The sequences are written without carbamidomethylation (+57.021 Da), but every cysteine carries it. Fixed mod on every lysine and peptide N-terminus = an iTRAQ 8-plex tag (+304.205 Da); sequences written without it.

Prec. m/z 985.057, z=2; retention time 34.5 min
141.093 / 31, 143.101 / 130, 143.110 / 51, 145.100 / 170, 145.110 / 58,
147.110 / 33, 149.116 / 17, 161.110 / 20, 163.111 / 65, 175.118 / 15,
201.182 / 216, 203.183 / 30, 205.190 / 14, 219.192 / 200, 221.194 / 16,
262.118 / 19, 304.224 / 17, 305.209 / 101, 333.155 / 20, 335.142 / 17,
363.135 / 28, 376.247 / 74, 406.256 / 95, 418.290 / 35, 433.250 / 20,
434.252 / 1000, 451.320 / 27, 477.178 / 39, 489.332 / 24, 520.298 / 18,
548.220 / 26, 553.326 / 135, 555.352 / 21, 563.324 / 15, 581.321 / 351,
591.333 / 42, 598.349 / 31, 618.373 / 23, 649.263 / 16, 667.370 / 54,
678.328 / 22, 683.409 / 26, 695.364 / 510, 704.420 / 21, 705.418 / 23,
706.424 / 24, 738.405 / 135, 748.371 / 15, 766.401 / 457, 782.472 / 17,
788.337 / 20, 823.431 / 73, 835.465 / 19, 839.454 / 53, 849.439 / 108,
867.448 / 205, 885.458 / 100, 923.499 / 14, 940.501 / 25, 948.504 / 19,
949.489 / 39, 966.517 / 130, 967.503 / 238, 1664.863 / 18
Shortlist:
* AIESVTEEQVQK (90%)
Molecular formula: C71[13C]14H145N21[15N]2O29
Intensity explained: 6%
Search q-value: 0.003
Precursor neutral mass: 1968.099 Da
Residues whose order the peaks leave open: V5-Q11
Assignments: 451.320 y(1)+, 376.247 b(1)+, 489.332 b(2)+, 618.373 b(3)+, 705.418 b(4)+, 667.370 y(9)-H2O++, 305.209 tag ion

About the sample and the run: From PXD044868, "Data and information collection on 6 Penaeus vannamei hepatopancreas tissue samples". The material is from Penaeus vannamei. The sample: material: hepatopancreas; treatment: white spot syndrome virus infection; time: 12 h post infection. The protease used was trypsin. Acquisition instrument: Q Exactive HF.